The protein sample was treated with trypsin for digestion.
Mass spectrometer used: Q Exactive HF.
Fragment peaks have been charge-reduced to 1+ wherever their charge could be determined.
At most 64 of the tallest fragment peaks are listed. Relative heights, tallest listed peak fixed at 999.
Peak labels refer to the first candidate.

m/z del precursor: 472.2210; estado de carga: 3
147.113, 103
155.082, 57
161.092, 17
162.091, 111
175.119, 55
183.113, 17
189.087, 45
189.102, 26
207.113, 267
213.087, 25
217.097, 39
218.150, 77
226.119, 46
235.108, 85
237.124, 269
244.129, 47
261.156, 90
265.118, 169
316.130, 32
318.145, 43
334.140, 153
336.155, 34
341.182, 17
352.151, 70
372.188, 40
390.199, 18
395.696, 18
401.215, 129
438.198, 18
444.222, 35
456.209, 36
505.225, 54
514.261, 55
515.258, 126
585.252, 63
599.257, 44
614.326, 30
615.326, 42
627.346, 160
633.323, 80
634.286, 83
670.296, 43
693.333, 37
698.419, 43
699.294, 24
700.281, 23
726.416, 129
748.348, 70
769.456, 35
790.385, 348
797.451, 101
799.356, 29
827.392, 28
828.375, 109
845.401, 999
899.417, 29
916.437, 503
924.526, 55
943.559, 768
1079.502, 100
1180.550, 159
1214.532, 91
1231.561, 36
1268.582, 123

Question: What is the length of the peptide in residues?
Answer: Its length is 12 residues.

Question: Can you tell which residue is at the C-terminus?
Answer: Lysine [K].

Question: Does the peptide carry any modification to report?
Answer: Negative.

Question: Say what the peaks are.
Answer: {"y(1) +K": 147.113, "y(2) +N": 261.156, "y(3) +E": 390.199, "y(4) +D": 505.225, "y(5) +K": 633.323, "y(6) +D": 748.348, "y(7) +P": 845.401, "y(8) +A": 916.437, "y(9) +Y": 1079.502, "y(10) +T": 1180.550, "b(2) +FS": 235.108, "b(3) +T": 336.155, "y(2)-NH3": 244.129, "y(3)-H2O": 372.188, "y(7)-H2O": 827.392, "y(7)-NH3": 828.375, "y(8)-NH3": 899.417, "b(2)-H2O": 217.097, "b(3)-H2O": 318.145, "a(2)": 207.113, "int(ST-CO)": 161.092, "int(ST)": 189.087, "int(PD)": 213.087, "int(TY-CO)": 237.124, "int(TY)": 265.118, "int(STY-H2O)": 334.140, "int(PDK)": 341.182, "int(STY)": 352.151, "int(PDKD)": 456.209, "int(PDKDE)": 585.252, "int(PDKDEN)": 699.294}

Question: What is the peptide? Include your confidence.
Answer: FSTYAPDKDENK (99%)

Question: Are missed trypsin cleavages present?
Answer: Yes: after K8 (1 in all).